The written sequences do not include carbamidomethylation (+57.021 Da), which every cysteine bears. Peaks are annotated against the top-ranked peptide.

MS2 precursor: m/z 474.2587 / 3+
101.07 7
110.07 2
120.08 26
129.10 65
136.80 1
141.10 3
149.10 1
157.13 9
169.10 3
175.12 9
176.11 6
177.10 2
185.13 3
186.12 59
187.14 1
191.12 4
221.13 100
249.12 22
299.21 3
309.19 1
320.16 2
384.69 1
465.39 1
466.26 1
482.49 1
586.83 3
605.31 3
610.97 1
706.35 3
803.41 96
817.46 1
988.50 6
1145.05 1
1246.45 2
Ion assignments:
F immonium	120.08
internal AL-28	157.13
y1	175.12
internal AL	185.13
internal GK	186.12
a2	221.13
b2	249.12
internal LGK	299.21
b3	320.16
y8(2+)	466.26
y11(2+)	586.83
y5	605.31
y6	706.35
y7	803.41
Peptide call: TFALGKPTAEMVR
How sure: 99%
PTMs: none | Theoretical neutral mass: 1419.7544 Da | Matched intensity: 75% | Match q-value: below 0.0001 | Protein match: Putative creatinase (pepQ, A0A060HJK0) | Residues: 233-245 | Precursor neutral mass: 1419.754 Da | Stretches of unproven order: T1-F2, L4-G5, A9-V12

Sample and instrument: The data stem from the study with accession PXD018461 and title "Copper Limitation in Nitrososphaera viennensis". The sample originates from Nitrososphaera viennensis EN76. The sample: strain: EN76; material: cells; treatment: copper limitation (TETA chelator); time: 13 days; extract: TRIzol protein extract. Digestion enzyme: trypsin. Mass spectrometer: Q Exactive Plus. Where isotope peaks gave a fragment's charge, it was converted to its singly charged m/z.